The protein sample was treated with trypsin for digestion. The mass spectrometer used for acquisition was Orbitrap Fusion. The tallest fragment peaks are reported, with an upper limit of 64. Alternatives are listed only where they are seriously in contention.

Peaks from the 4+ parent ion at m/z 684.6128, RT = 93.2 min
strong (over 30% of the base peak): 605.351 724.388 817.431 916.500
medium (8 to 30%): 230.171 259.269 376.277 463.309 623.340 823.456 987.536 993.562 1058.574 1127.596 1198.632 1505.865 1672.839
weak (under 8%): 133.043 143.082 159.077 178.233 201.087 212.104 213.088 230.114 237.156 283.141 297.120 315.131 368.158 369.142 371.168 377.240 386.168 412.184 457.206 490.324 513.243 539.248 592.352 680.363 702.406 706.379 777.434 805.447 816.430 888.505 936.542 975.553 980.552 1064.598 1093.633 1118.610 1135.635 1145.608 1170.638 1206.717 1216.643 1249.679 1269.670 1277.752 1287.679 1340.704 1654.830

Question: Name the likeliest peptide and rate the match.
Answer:
1. (+229.16)-FLDPDVAASAAAQNAAGLVTC(+57.02)SK(+229.16) (prob. 90%)

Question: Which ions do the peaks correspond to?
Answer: b5 at 817.431 | b6 at 916.500 | y4 at 724.388 | b3 at 605.351 | b7 at 987.536 | y3 at 623.340 | y2 at 463.309 | y5 at 823.456 | y7 at 993.562 | b10-H2O at 1198.632 | y1 at 376.277 | b8 at 1058.574 | b9-H2O at 1127.596 | tag ion at 230.171 | y8 at 1064.598 | b11 at 1287.679 | int. AAS-H2O at 212.104 | int. DP at 213.088 | b9 at 1145.608 | a6 at 888.505 | b2 at 490.324 | b15-NH3 at 1654.830 | b11-H2O at 1269.670 | b4 at 702.406 | y9 at 1135.635 | y5-H2O at 805.447 | y6 at 936.542 | b1 at 377.240 | int. AAS at 230.114 | b10 at 1216.643 | parent-NH3^4 at 680.363 | int. AA at 143.082 | y7-H2O at 975.553 | y9-NH3 at 1118.610 | y4-H2O at 706.379 | b12-H2O at 1340.704 | int. AS at 159.077 | C(cam) immonium at 133.043 | y10 at 1249.679

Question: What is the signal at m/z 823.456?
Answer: m/z 823.456 is assigned as y5, that is, the last 5 residues (VTCSK), charge 1+.

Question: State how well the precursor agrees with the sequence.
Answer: Calculated m/z 684.6164 implies an error of -5.3 ppm.